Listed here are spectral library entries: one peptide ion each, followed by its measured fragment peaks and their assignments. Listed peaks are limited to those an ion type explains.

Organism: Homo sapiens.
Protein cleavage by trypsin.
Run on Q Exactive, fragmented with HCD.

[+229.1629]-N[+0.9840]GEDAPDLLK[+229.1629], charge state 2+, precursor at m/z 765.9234
185.092 [2] = int PD-CO
213.087 [3] = int PD
230.170 [83] = whole tag
326.172 [3] = int PDL
345.197 [100] = b1
376.276 [55] = y1
402.221 [3] = b2
489.360 [17] = y2
503.263 [3] = a3
531.260 [4] = b3
556.801 [9] = y8-NH3(2+)
602.445 [39] = y3
646.289 [53] = b4
717.323 [18] = b5
717.470 [3] = y4
756.918 [2] = parent-H2O(2+)
814.527 [23] = y5
885.561 [27] = y6
929.406 [31] = b7
1042.485 [9] = b8
1155.572 [8] = b9
1186.651 [34] = y9
Confidence in the match: 0.99

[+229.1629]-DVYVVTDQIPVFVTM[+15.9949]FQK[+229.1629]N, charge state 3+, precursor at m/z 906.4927
120.081 [6] = imm(F)
133.061 [1] = y1
136.076 [1] = imm(Y)
169.134 [25] = int PV-CO
173.129 [1] = int VT-CO
183.113 [1] = int VT-H2O
189.087 [5] = int TD-CO
197.129 [36] = int PV
201.124 [4] = int VT
217.082 [14] = int TD
219.150 [7] = int VF-CO
230.170 [26] = whole tag
244.093 [7] = int DQ
247.144 [5] = int VF
249.090 [4] = int TM[+15.9949]
327.130 [3] = int TDQ-H2O
330.181 [1] = int FVT-H2O
344.197 [24] = int PVF
345.141 [11] = int TDQ
348.191 [2] = int FVT
416.272 [7] = a2
443.264 [7] = int PVFV
444.211 [2] = int VTDQ
444.266 [26] = b2
473.294 [5] = y2-NH3
486.324 [3] = int QK[+229.1629]
490.319 [20] = y2
579.337 [8] = a3
601.350 [8] = y3-NH3
607.329 [67] = b3
618.378 [14] = y3
633.391 [3] = int FQK[+229.1629]
678.406 [8] = a4
688.387 [1] = b4-H2O
706.398 [100] = b4
748.419 [5] = y4-NH3
765.446 [23] = y4
777.469 [5] = a5
805.466 [61] = b5
848.482 [10] = y5-CH4SO
888.503 [5] = b6-H2O
912.479 [4] = y5
949.532 [18] = y6-CH4SO
1013.527 [10] = y6
1021.541 [37] = b7
1048.602 [8] = y7-CH4SO
1112.598 [3] = y7
1121.607 [7] = a8
1131.590 [1] = b8-H2O
1149.599 [36] = b8
1195.664 [7] = y8-CH4SO
1234.685 [3] = a9
1262.683 [12] = b9
1391.787 [17] = y10-CH4SO
1437.769 [1] = y10-H2O
1438.773 [1] = y10-NH3
1455.785 [5] = y10
Confidence in the match: 0.99

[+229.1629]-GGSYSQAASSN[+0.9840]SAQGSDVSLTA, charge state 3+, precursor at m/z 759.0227
136.076 [25] = imm(Y)
157.061 [10] = int SS-H2O
159.076 [13] = int AS
173.092 [11] = y2-H2O
173.128 [14] = int SL-CO
175.071 [8] = int SS
185.055 [7] = int SN[+0.9840]-H2O
187.108 [12] = int VS
191.103 [54] = y2
198.087 [14] = int SQ-H2O
200.103 [10] = int QA
201.124 [9] = int SL
203.066 [15] = int SN[+0.9840]
215.139 [9] = int LT
216.098 [17] = int SQ
230.170 [21] = whole tag
242.077 [4] = int GSD-H2O
260.087 [8] = int GSD
269.124 [4] = int SQA-H2O
272.087 [13] = int SSN[+0.9840]-H2O
284.123 [4] = int SDV-H2O
286.176 [8] = y3-H2O
287.135 [8] = int SQA
290.098 [14] = int SSN[+0.9840]
302.134 [4] = int SDV
344.213 [7] = b2
359.155 [4] = int GSDV
373.208 [9] = y4-H2O
388.146 [15] = int QGSD
402.162 [3] = int N[+0.9840]SAQ
403.250 [12] = a3
413.234 [7] = b3-H2O
431.244 [48] = b3
566.314 [24] = a4
576.298 [9] = b4-H2O
594.308 [100] = b4
653.345 [7] = a5
663.329 [53] = b5-H2O
681.340 [63] = b5
781.403 [23] = a6
791.384 [13] = b6-H2O
809.399 [97] = b6
852.439 [14] = a7
863.411 [8] = b7-NH3
880.436 [82] = b7
923.476 [4] = a8
951.472 [60] = b8
1010.509 [7] = a9
1020.491 [6] = b9-H2O
1038.510 [17] = b9
1125.537 [4] = b10
1240.558 [16] = b11
1299.596 [4] = a12
1327.603 [13] = b12
1370.635 [6] = a13
1398.637 [4] = b13
Confidence in the match: 0.98

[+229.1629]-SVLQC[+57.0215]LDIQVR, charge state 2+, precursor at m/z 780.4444
133.043 [11] = imm(C(cam))
158.092 [13] = y1-NH3
175.119 [45] = y1
201.124 [7] = int LD-CO
229.118 [4] = int LD
230.170 [93] = whole tag
242.150 [8] = int LQ
257.160 [11] = y2-NH3
274.187 [11] = y2
289.207 [13] = a1
317.202 [50] = b1
388.275 [20] = a2
389.149 [11] = int C[+57.0215]LD
402.180 [3] = int LQC[+57.0215]
402.251 [11] = y3
416.271 [46] = b2
501.360 [4] = a3
515.330 [100] = y4
517.207 [4] = int QC[+57.0215]LD
529.354 [32] = b3
630.357 [7] = y5
657.415 [30] = b4
743.440 [3] = y6
771.441 [8] = parent-H2O(2+)
771.931 [12] = parent-NH3(2+)
789.448 [4] = a5
817.450 [17] = b5
903.470 [17] = y7
1013.526 [3] = y8-H2O
1031.533 [14] = y8
1045.556 [74] = b7
1144.616 [23] = y9
1158.636 [16] = b8
1243.681 [16] = y10
1286.693 [4] = b9
Confidence in the match: 0.99